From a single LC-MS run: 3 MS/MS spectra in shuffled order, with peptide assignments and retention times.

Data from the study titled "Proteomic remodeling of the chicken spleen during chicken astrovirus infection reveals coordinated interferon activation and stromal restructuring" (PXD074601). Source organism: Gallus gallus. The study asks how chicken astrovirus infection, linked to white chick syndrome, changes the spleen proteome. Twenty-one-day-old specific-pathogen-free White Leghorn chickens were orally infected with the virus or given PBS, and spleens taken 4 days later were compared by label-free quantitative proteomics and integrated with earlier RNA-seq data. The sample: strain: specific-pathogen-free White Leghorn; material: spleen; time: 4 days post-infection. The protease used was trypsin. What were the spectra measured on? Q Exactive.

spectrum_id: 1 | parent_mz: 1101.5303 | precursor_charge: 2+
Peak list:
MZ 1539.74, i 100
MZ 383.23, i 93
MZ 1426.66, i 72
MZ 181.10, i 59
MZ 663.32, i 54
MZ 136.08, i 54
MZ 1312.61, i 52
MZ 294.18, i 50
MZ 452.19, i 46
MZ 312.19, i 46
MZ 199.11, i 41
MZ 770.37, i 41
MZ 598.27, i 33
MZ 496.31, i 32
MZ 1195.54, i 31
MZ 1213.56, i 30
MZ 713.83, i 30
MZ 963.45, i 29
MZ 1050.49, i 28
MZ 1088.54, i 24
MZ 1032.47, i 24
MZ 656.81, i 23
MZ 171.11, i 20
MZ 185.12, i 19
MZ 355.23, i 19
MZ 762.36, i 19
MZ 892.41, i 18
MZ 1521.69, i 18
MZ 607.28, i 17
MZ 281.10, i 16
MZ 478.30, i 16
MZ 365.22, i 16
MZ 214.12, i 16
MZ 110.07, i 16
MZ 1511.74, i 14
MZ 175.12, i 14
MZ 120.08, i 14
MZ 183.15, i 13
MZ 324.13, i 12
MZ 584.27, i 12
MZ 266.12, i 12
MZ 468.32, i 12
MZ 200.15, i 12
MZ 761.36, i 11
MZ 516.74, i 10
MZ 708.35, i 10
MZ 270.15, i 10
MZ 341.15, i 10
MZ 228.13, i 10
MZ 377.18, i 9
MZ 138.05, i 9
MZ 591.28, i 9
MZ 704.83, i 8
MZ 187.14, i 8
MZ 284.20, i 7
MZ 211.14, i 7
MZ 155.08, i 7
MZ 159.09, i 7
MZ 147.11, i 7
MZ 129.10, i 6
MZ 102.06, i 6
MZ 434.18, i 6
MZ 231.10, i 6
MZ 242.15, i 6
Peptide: ADHQPLTEASYVNIPTIALC(mmts)
Chance of being right: 99%
Annotation:
102.06	Imm-E
110.07	Imm-H
136.08	Imm-Y
171.11	internal-PT-CO
181.10	internal-PT-H2O
183.15	internal-PL-CO
199.11	internal-PT
211.14	internal-PL
214.12	internal-VN
228.13	internal-NI
231.10	internal-TE
266.12	internal-HQ
281.10	y_2
294.18	internal-PLT-H2O
312.19	internal-PLT
324.13	b_3
377.18	internal-YVN
383.23	internal-PTIA
434.18	b_4-H2O
452.19	b_4
496.31	internal-PTIAL
516.74	b_10-H2O++
598.27	b_11-H2O++
607.28	b_11++
656.81	b_12++
663.32	y_6
704.83	b_13-H2O++
713.83	b_13++
761.36	b_14-H2O++
770.37	b_14++
892.41	b_8
963.45	b_9
1032.47	b_10-H2O
1050.49	b_10
1195.54	b_11-H2O
1213.56	b_11
1312.61	b_12
1426.66	b_13
1511.74	a_14
1539.74	b_14
Eluted at 154.4 min

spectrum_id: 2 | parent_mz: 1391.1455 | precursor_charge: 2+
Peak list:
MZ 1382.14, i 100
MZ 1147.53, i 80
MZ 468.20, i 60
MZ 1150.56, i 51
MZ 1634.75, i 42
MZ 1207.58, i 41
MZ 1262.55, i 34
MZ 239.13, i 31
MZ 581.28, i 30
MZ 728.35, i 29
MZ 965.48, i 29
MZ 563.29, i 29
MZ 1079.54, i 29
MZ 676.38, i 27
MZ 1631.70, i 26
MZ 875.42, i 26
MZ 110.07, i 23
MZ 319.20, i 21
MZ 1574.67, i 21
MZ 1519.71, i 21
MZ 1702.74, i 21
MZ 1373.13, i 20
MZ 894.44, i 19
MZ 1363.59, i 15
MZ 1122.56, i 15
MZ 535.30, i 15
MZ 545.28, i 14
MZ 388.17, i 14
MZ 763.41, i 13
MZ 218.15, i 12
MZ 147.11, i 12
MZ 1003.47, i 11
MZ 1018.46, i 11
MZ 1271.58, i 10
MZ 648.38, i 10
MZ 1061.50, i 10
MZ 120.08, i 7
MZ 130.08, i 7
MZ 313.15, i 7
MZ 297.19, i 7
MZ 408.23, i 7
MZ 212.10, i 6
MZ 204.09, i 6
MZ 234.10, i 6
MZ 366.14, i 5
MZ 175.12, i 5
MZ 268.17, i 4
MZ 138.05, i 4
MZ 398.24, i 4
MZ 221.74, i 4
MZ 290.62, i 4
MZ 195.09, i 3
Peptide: HTGPGILSMANAGPNTN(deam)GSQFFIC(mmts)TAK
Chance of being right: 99%
Annotation:
110.07	Imm-H
120.08	Imm-F
130.08	y_1-NH3
147.11	y_1
212.10	internal-PN
218.15	y_2
268.17	internal-PGI
313.15	internal-PNT
319.20	y_3
408.23	internal-FFI
468.20	y_4
535.30	a_6
545.28	b_6-H2O
563.29	b_6
581.28	y_5
648.38	a_7
676.38	b_7
728.35	y_6
763.41	b_8
875.42	y_7
894.44	b_9
965.48	b_10
1003.47	y_8
1018.46	b_21-H2O++
1061.50	b_11-H2O
1079.54	b_11
1122.56	a_12
1147.53	y_10
1150.56	b_12
1207.58	b_13
1262.55	y_11
1363.59	y_12
1382.14	p-H2O++
1519.71	b_16
1574.67	y_14
1631.70	y_15
1634.75	b_17
1702.74	y_16
Eluted at 138.9 min

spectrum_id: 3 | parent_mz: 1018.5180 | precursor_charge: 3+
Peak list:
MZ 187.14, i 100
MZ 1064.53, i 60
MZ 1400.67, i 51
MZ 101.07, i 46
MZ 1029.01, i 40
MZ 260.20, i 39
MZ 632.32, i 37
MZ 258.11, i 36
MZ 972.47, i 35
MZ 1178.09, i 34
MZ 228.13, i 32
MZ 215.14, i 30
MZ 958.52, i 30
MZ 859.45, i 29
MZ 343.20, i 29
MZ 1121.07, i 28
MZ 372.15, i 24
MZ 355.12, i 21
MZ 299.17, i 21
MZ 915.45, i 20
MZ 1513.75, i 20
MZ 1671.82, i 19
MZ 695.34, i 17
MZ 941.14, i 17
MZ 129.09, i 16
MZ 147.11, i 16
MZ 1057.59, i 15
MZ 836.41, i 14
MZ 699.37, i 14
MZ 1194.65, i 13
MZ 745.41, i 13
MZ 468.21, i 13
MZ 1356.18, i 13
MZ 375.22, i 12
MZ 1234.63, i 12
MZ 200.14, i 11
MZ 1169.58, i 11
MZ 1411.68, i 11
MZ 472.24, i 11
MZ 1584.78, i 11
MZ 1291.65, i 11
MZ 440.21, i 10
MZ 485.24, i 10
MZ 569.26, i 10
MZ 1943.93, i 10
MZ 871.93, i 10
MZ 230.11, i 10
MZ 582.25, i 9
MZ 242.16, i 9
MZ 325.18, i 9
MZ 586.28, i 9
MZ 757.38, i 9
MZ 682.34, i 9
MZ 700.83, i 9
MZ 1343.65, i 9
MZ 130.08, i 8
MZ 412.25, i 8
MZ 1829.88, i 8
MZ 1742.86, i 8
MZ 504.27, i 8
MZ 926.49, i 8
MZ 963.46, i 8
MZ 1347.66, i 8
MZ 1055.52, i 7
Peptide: TIQENLNLALNSASAIGC(mmts)HVVNIGAEDLK
Chance of being right: 99%
Annotation:
101.07	Imm-Q
147.11	y_1
187.14	a_2
215.14	b_2
228.13	internal-NL
230.11	internal-ASA
258.11	internal-QE
260.20	y_2
343.20	b_3
372.15	internal-QEN
375.22	y_3
472.24	b_4
485.24	internal-IQEN
504.27	y_4
569.26	b_5-NH3
586.28	b_5
632.32	y_6
682.34	b_6-NH3
699.37	b_6
700.83	y_13++
745.41	y_7
757.38	y_14++
836.41	y_16++
859.45	y_8
871.93	y_17++
915.45	y_18++
926.49	b_8
958.52	y_9
963.46	y_19-H2O++
972.47	y_19++
1029.01	y_20++
1055.52	y_21-H2O++
1057.59	y_10
1064.53	y_21++
1121.07	y_22++
1169.58	y_23-NH3++
1178.09	y_23++
1194.65	y_11
1234.63	y_24++
1291.65	y_25++
1343.65	y_12
1347.66	y_26-NH3++
1356.18	y_26++
1400.67	y_13
1513.75	y_14
1584.78	y_15
1671.82	y_16
1742.86	y_17
1829.88	y_18
1943.93	y_19
Eluted at 171.8 min